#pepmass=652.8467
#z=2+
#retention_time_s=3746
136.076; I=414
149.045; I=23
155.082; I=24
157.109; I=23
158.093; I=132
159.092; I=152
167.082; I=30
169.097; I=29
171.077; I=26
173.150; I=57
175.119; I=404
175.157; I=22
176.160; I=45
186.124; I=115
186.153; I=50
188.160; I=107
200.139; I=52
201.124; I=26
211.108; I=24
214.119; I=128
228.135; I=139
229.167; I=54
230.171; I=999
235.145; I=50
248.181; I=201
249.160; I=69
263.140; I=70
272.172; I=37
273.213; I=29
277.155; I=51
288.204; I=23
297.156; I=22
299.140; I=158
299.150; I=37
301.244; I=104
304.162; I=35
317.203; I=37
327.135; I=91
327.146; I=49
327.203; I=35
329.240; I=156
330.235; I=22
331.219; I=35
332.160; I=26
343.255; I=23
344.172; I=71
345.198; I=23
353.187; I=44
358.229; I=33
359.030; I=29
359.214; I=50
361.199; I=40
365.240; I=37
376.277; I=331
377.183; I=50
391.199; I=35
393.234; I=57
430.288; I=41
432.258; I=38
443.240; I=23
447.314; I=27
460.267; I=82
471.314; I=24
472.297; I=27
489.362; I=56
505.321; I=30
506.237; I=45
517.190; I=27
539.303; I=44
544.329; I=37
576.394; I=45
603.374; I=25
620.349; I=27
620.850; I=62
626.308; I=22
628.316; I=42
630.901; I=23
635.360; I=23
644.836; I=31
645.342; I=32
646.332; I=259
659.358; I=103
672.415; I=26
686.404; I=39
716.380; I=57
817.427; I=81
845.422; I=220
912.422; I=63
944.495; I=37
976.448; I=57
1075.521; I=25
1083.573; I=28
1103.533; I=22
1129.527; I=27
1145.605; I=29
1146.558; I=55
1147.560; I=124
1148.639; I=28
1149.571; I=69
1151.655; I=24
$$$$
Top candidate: (+229.16)-VTNDGEVWR, probability 99%
Modified residues: a TMT 6/10/11-plex tag on the N-terminus
Elemental formula: C54[13C]4H90N15[15N]O18
Precursor mass error: +5.0 ppm
Bonds covered: 8 of 8
Observed mass: 1303.679 Da
Stretches of unproven order: none
What each peak is: {"y1 +R": 175.119, "y2 +W": 361.199, "y3 +V": 460.267, "y5 +GE": 646.332, "y8 +TND": 976.448, "b1 +(+229.16)-V": 329.240, "b2 +T": 430.288, "b3 +N": 544.329, "b4 +D": 659.358, "b5 +G": 716.380, "b6 +E": 845.422, "b7 +V": 944.495, "y1-H2O": 157.109, "y1-NH3": 158.093, "y2-NH3": 344.172, "y3-NH3": 443.240, "y5-H2O": 628.316, "a1": 301.244, "a6": 817.427, "imm(W)": 159.092, "whole tag": 230.171}

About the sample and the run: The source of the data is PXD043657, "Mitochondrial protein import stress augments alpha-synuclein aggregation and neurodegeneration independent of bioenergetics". Sample from Mus musculus. Mouse model of Parkinson disease expressing A53T alpha-synuclein was compared with the same model carrying a mild mitochondrial protein import clogger (Ant1 mutant). Detergent-insoluble fractions of spinal cord were analysed by TMT proteomics to find co-aggregating mitochondrial proteins. Sample conditions: material: spinal cord, Triton X-100 insoluble fraction; extract: 0.5% Triton X-100 insoluble fraction. Digest: trypsin. Acquired on Orbitrap Fusion Lumos.